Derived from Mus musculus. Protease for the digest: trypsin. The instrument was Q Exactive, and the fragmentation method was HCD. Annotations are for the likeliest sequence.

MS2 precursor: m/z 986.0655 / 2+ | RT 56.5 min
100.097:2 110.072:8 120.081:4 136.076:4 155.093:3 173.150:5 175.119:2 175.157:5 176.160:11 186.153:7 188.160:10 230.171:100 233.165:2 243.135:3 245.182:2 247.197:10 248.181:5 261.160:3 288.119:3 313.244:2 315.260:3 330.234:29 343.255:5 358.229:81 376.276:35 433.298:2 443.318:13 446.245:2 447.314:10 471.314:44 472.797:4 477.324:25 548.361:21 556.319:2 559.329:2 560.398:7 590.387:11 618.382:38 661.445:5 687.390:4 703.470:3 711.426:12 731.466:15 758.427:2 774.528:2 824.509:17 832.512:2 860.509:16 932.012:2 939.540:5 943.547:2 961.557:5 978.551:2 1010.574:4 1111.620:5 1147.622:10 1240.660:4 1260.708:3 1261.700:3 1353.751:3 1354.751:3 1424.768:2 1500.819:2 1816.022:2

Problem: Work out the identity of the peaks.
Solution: 120.08 -> F immonium, 136.08 -> Y immonium, 230.17 -> tag ion, 233.17 -> LF-CO internal, 243.14 -> LE internal, 261.16 -> LF internal, 288.12 -> TAD internal, 330.23 -> a1, 358.23 -> b1, 376.28 -> y1, 443.32 -> a2, 471.31 -> b2, 477.32 -> y2, 548.36 -> y3, 556.32 -> y8++, 590.39 -> a3, 618.38 -> b3, 703.47 -> a4, 711.43 -> y4, 731.47 -> b4, 824.51 -> y5, 832.51 -> a5, 860.51 -> b5, 939.54 -> y6, 943.55 -> b6-H2O, 961.56 -> b6, 1010.57 -> y7, 1111.62 -> y8, 1147.62 -> b8, 1240.66 -> y9, 1260.71 -> b9, 1353.75 -> y10, 1354.75 -> y10 M+1, 1500.82 -> y11

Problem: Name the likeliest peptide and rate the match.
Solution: (+229.16)-QLFLETADLYATK(+229.16)
Confidence: confident

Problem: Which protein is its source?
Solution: Golgi pH regulator (Gpr89, Q8BS95), residues 260 to 272.

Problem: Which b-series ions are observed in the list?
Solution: b1, b2, b3, b4, b5, b6, b8 and b9.

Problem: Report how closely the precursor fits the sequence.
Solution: By calculation the m/z is 986.0638, which means an error of +1.7 ppm.

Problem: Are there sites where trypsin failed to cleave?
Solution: There are none.